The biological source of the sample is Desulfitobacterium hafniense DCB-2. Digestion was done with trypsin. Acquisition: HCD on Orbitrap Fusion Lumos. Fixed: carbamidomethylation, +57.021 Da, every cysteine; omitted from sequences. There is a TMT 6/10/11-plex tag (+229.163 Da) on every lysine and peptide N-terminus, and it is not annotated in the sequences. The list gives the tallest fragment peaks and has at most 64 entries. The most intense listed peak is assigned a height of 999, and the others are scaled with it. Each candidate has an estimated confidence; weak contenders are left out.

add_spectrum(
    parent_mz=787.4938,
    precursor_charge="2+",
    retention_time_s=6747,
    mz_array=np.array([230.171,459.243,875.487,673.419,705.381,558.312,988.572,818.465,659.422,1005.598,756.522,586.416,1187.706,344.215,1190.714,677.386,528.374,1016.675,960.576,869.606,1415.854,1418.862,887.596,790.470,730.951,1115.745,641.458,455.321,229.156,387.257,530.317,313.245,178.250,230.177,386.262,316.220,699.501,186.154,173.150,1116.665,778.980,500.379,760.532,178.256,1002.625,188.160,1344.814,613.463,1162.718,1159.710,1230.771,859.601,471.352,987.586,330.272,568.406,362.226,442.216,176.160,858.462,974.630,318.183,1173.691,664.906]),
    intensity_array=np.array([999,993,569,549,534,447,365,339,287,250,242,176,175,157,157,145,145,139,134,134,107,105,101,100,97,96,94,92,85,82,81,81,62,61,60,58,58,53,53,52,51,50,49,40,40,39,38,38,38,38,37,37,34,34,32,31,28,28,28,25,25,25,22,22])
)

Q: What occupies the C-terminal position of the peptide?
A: Leucine or isoleucine, symbol L/I.

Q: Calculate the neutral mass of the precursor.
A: From (m/z − 1.00728) × 2 we get 1572.973 Da.

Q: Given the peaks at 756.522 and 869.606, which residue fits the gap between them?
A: They sit 113.084 apart, and that matches leucine or isoleucine (L/I) (residue mass 113.084).

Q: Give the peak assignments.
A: {"229.156": "y2 +PL", "586.416": "y3 +K", "699.501": "y4 +L", "756.522": "y5 +G", "869.606": "y6 +L", "1016.675": "y7 +F", "1115.745": "y8 +V", "1230.771": "y9 +D", "344.215": "b1 +N", "459.243": "b2 +D", "558.312": "b3 +V", "705.381": "b4 +F", "818.465": "b5 +L", "875.487": "b6 +G", "988.572": "b7 +L", "673.419": "b8²⁺ +K", "568.406": "y3-H2O", "442.216": "b2-NH3", "858.462": "b6-NH3", "664.906": "b8-NH3²⁺", "316.220": "a1", "530.317": "a3", "677.386": "a4", "790.470": "a5", "960.576": "a7", "778.980": "p-NH3²⁺", "318.183": "int FLG", "455.321": "int KP", "471.352": "int LK", "528.374": "int GLK", "641.458": "int LGLK", "230.171": "cleaved tag"}

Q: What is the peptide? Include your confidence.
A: NDVFLGLKPL (0.99)

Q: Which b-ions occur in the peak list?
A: b1, b2, b3, b4, b5, b6, b7 and b8.